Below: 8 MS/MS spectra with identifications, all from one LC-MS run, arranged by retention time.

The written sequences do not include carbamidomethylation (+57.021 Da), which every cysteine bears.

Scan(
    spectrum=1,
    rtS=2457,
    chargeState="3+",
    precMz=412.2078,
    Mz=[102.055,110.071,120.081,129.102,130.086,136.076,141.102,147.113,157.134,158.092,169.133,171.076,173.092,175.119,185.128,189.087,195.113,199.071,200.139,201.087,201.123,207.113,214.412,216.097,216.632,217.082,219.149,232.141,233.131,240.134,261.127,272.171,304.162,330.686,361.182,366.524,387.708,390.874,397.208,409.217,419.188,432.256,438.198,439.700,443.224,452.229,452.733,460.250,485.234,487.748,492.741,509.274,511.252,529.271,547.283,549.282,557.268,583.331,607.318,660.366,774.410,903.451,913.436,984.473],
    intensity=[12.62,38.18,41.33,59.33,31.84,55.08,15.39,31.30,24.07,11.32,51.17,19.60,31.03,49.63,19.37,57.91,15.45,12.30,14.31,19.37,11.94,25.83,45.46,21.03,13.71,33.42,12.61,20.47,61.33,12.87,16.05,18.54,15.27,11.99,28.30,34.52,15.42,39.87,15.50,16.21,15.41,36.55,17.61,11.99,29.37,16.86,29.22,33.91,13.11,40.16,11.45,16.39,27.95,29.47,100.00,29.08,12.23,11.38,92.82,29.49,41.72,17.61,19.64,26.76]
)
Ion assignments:
ion	m/z
y1 +K	147.113
y3 +RE	432.256
y3++	216.632
y4 +D	547.283
y5 +I	660.366
y5++	330.686
y6 +N	774.410
y6++	387.708
y7 +E	903.451
y7++	452.229
y8++ +A	487.748
b2 +M(+15.99)L	261.127
y1-H2O	129.102
y1-NH3	130.086
y4-H2O	529.271
y7-H2O++	443.224
b4-CH4SO	397.208
b5-CH4SO	511.252
a2	233.131
prec-CH4SO+++	390.874
immonium E	102.055
Peptide call: M(+15.99)LAENIDREK (99%)
Mods: oxidation on M1; Elemental formula: C50H87N15O19S; Bond coverage: 7 of 9; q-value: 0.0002

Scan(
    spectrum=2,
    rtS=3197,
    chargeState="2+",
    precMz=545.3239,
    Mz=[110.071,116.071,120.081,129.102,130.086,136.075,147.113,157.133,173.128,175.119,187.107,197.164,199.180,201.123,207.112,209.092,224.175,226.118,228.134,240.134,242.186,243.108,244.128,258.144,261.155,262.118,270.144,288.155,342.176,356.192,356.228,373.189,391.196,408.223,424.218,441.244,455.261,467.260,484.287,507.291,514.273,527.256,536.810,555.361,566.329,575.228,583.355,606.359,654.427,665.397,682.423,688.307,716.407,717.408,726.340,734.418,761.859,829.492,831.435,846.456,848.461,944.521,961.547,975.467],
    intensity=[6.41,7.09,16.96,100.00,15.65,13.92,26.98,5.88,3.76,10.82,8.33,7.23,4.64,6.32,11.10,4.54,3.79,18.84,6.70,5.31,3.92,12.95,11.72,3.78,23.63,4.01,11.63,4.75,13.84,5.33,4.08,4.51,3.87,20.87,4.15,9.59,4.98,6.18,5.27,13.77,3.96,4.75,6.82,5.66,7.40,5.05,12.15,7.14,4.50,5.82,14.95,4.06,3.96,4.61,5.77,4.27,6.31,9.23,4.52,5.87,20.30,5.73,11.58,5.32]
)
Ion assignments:
ion	m/z
y1 +K	147.113
y2 +N	261.155
y3 +F	408.223
y4 +V	507.291
y5 +V	606.359
y6 +Q	734.418
y7 +N	848.461
y8 +L	961.547
b2 +KL	242.186
b3 +N	356.228
b4 +Q	484.287
b5 +V	583.355
b6 +V	682.423
b7 +F	829.492
y1-H2O	129.102
y1-NH3	130.086
y2-NH3	244.128
y3-NH3	391.196
y7-NH3	831.435
y8-NH3	944.521
b2-H2O	224.175
b4-NH3	467.260
b5-NH3	566.329
b6-NH3	665.397
a5	555.361
a6	654.427
prec-NH3++	536.810
internal LN	228.134
internal NQ	243.108
internal FN	262.118
internal NQV	342.176
internal LNQ	356.192
internal NQVV	441.244
internal LNQV	455.261
immonium F	120.081
Peptide call: KLNQVVFNK (99%)
Mods: none; Elemental formula: C50H84N14O13; Bond coverage: 8 of 8; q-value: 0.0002

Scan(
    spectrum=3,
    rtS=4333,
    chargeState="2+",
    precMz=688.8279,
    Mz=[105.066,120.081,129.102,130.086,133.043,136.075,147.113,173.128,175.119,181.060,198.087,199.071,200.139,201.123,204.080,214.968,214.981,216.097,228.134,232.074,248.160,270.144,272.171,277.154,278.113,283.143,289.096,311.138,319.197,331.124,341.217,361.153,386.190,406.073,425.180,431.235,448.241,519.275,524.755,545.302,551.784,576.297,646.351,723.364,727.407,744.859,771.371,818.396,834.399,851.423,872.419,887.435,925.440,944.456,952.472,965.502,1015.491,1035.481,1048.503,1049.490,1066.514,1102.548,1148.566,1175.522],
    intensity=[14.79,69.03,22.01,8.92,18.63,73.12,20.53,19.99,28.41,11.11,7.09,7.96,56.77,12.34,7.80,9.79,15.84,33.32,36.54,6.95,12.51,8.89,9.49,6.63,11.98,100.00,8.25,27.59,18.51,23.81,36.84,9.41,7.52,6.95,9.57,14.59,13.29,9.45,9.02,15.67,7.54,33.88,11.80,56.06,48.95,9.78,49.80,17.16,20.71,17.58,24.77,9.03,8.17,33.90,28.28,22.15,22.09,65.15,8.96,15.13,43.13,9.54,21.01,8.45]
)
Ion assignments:
ion	m/z
y1 +K	147.113
y2 +T	248.160
y3 +A	319.197
y4 +E	448.241
y5 +A	519.275
y6 +G	576.297
y7 +F	723.364
y8 +Q	851.423
y9 +T	952.472
y10 +N	1066.514
b2 +FY	311.138
b3 +N	425.180
y1-H2O	129.102
y1-NH3	130.086
y8-NH3	834.399
y10-H2O	1048.503
y10-NH3	1049.490
y10-H2O++	524.755
a2	283.143
internal NT-H2O	198.087
internal NT	216.097
internal YN	278.113
immonium F	120.081
immonium Y	136.075
Peptide call: FYNTQFGAEATK (99%)
Mods: none; Elemental formula: C63H89N15O20; Bond coverage: 10 of 11; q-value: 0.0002

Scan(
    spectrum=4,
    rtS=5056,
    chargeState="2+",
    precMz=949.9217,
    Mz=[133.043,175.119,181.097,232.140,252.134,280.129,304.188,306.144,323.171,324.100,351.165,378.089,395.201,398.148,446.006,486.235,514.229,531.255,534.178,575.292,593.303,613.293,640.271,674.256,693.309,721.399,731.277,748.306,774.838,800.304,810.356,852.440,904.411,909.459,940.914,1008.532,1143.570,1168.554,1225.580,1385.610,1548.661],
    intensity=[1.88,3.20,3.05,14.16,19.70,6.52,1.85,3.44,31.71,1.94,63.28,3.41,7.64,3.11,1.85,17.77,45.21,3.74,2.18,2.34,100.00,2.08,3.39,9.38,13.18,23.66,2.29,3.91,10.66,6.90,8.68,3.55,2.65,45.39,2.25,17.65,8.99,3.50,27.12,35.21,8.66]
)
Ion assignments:
ion	m/z
y1 +R	175.119
y2 +G	232.140
y3 +Y	395.201
y5 +PT	593.303
y6 +K	721.399
y7 +M	852.440
y8 +G	909.459
y9 +V	1008.532
y10 +C	1168.554
y11 +G	1225.580
y11++	613.293
y12 +C	1385.610
y12++	693.309
y13 +Y	1548.661
y13++	774.838
y14++ +A	810.356
b3 +(-17.03)-QPA	280.129
b4 +A	351.165
b5 +Y	514.229
b6 +C	674.256
b7 +G	731.277
y5-H2O	575.292
a2	181.097
a3	252.134
a4	323.171
a5	486.235
prec-H2O++	940.914
internal AAY	306.144
internal YC	324.100
internal CGC	378.089
immonium C(cam)	133.043
Peptide call: (-17.03)-QPAAYCGCVGMKPTYGR (99%)
Mods: cyclisation to pyroglutamate on the N-terminus; Elemental formula: C81H123N23O24S3; Bond coverage: 13 of 16; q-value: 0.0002

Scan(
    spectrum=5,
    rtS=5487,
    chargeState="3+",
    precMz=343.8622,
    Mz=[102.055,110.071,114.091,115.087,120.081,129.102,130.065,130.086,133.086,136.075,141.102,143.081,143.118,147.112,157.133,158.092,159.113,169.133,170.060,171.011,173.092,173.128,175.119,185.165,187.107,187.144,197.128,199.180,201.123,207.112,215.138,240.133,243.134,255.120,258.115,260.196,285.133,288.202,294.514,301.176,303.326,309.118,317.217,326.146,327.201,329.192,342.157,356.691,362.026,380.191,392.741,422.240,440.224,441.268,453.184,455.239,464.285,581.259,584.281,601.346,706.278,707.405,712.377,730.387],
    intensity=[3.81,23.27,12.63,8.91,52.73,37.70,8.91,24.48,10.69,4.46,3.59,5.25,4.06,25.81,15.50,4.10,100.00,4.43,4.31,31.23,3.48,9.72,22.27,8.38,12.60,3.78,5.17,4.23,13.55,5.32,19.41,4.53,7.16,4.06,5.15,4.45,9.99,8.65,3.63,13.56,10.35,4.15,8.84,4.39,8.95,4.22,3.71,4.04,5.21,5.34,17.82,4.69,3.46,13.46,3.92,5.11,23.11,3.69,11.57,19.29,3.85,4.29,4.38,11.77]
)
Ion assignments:
ion	m/z
y1 +K	147.112
y2 +I	260.196
y3 +G	317.217
y3++	159.113
y4 +F	464.285
y5 +H	601.346
y5++	301.176
y6 +E	730.387
y7++ +L	422.240
b2 +SV	187.107
y1-H2O	129.102
y1-NH3	130.086
y6-H2O	712.377
y6-H2O++	356.691
internal LE-CO	215.138
internal LE	243.134
internal HF	285.133
internal HFG	342.157
internal LEH	380.191
internal HFGI	455.239
immonium E	102.055
immonium H	110.071
immonium F	120.081
Peptide call: SVLEHFGIK (99%)
Mods: none; Elemental formula: C48H76N12O13; Bond coverage: 7 of 8; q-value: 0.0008

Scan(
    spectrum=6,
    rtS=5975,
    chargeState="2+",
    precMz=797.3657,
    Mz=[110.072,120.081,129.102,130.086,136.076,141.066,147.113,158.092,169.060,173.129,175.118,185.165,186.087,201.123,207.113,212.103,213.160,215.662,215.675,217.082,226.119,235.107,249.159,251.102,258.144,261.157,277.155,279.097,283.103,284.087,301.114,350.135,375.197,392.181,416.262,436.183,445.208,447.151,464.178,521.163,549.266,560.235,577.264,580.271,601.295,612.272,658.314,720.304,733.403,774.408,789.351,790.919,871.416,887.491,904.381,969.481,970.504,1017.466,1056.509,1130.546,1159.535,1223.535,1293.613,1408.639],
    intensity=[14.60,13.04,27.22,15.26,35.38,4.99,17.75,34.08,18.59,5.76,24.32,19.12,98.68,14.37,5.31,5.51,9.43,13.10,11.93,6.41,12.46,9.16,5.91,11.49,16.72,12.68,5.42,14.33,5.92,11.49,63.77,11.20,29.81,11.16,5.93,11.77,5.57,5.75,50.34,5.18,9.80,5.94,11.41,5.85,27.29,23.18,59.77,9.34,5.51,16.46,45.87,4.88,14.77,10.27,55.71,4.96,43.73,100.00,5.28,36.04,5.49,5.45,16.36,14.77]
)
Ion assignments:
ion	m/z
y1 +K	147.113
y2 +N	261.157
y4 +GG	375.197
y6 +PE	601.295
y7 +G	658.314
y8 +M	789.351
y9 +D	904.381
y10 +I	1017.466
y11 +I	1130.546
y12 +Y	1293.613
y13 +D	1408.639
b2 +NA	186.087
b3 +D	301.114
b4 +Y	464.178
b5 +I	577.264
y1-H2O	129.102
y1-NH3	130.086
b2-NH3	169.060
b3-H2O	283.103
b3-NH3	284.087
b4-NH3	447.151
b5-NH3	560.235
a2	158.092
a4	436.183
a5	549.266
internal YI-CO	249.159
internal DY-CO	251.102
internal YI	277.155
internal DY	279.097
internal ADY	350.135
internal DYI	392.181
immonium Y	136.076
Peptide call: NADYIIDMGPEGGNK (99%)
Mods: none; Elemental formula: C67H104N18O25S; Bond coverage: 11 of 14; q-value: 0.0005

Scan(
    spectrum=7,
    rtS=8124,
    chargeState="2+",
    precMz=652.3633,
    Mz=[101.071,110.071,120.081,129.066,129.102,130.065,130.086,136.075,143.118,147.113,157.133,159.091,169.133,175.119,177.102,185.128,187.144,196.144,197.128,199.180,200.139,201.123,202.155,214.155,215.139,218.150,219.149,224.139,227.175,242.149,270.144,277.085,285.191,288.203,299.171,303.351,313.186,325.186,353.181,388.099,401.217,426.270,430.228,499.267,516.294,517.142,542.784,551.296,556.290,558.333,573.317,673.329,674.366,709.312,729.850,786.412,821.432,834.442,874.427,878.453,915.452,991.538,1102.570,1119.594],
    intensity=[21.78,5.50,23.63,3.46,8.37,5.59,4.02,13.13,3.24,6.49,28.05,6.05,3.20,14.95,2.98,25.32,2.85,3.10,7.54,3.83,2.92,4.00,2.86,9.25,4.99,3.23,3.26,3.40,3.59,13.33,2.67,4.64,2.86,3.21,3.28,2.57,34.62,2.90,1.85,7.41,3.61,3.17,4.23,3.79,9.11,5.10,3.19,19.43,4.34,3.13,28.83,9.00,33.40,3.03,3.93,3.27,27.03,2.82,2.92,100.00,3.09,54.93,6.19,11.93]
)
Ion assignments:
ion	m/z
y1 +R	175.119
y2 +L	288.203
y4 +PM	516.294
y5 +G	573.317
y6 +T	674.366
y7 +F	821.432
y8 +G	878.453
y9 +L	991.538
y10 +Q	1119.594
b2 +AL	185.128
b3 +Q	313.186
b4 +L	426.270
y4-NH3	499.267
y5-NH3	556.290
y10-NH3	1102.570
y10-H2O++	551.296
a2	157.133
a3	285.191
internal LQ-CO	214.155
internal LQ	242.149
internal QLG	299.171
immonium Q	101.071
immonium F	120.081
Peptide call: ALQLGFTGPMLR (99%)
Mods: none; Elemental formula: C59H98N16O15S; Bond coverage: 9 of 11; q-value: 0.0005

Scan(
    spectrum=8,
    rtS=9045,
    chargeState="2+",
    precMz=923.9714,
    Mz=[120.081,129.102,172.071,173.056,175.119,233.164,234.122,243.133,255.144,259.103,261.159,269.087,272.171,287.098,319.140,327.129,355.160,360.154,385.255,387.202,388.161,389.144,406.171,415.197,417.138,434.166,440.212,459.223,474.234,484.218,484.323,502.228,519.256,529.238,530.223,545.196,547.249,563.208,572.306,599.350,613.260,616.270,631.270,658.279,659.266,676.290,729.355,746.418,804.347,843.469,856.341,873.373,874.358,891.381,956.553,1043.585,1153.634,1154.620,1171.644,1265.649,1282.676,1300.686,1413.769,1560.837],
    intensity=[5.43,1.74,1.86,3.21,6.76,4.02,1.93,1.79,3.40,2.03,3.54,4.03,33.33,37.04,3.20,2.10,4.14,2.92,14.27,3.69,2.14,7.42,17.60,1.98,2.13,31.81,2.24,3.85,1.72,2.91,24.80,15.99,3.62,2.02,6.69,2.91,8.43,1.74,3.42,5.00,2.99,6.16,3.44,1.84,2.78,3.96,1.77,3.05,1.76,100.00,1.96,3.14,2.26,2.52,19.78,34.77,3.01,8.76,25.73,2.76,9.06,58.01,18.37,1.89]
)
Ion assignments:
ion	m/z
y1 +R	175.119
y2 +P	272.171
y3 +I	385.255
y4 +V	484.323
y5 +D	599.350
y6 +F	746.418
y7 +P	843.469
y8 +L	956.553
y9 +S	1043.585
y10 +Q	1171.644
y11 +E	1300.686
y12 +I	1413.769
y13 +F	1560.837
b2 +DG	173.056
b3 +N	287.098
b4 +F	434.166
b5 +I	547.249
b6 +E	676.290
b7 +Q	804.347
b8 +S	891.381
y2-NH3	255.144
y10-H2O	1153.634
y10-NH3	1154.620
y11-H2O	1282.676
b3-H2O	269.087
b4-NH3	417.138
b5-H2O	529.238
b5-NH3	530.223
b6-H2O	658.279
b6-NH3	659.266
b8-H2O	873.373
b8-NH3	874.358
a3	259.103
a4	406.171
a5	519.256
internal GN	172.071
internal FI-CO	233.164
internal IE	243.133
internal FI	261.159
internal GNF	319.140
internal PFD	360.154
internal PFDV	459.223
internal PFDVI	572.306
immonium F	120.081
Peptide call: DGNFIEQSLPFDVIPR (99%)
Mods: none; Elemental formula: C84H127N21O26; Bond coverage: 14 of 15; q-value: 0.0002

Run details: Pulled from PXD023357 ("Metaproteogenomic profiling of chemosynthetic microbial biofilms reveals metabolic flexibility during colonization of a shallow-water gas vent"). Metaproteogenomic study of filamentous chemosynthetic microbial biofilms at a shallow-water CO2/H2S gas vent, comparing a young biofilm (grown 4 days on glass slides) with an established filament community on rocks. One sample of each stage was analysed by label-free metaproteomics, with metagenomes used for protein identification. Sample details: organism: microbial mat metagenome (Epsilon- and Gammaproteobacteria); material: filamentous microbial biofilm; setting: shallow-water marine gas vent, about 3 m depth; extract: total protein, Laemmli buffer and urea, in-gel trypsin digest; method: label-free nanoLC-MS/MS, C18, Q Exactive HF, data-dependent acquisition. Proteins were proteolysed with trypsin.